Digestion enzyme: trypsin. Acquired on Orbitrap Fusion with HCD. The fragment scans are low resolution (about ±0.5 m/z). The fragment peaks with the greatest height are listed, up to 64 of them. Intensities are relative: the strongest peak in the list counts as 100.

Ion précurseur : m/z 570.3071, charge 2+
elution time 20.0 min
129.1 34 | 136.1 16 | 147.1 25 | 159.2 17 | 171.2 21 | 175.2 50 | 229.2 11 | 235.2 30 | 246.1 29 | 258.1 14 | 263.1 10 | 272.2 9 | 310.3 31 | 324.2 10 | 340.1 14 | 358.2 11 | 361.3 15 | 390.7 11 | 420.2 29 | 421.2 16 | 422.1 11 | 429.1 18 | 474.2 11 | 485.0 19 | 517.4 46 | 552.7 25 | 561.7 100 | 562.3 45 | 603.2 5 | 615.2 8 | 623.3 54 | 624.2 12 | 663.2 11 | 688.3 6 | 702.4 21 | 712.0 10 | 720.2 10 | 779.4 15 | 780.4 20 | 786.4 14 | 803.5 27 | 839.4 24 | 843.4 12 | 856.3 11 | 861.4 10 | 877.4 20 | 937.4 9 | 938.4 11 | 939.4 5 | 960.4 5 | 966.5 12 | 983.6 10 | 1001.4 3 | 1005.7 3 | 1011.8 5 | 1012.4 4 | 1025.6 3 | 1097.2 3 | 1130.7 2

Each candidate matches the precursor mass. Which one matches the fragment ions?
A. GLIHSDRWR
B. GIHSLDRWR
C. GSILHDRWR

A, namely GLIHSDRWR. Matched b and y ions: 10 for A, 7 for B and 6 for C.

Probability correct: 0.99
Assigned peaks: 159.2 [immonium W], 171.2 [b2+], 175.2 [y1+], 361.3 [y2+], 517.4 [y3+], 561.7 [precursor-H2O++], 615.2 [y4-NH3+], 623.3 [b6+], 624.2 [b6+ isotope], 702.4 [y5-NH3+], 779.4 [b7+], 856.3 [y6+]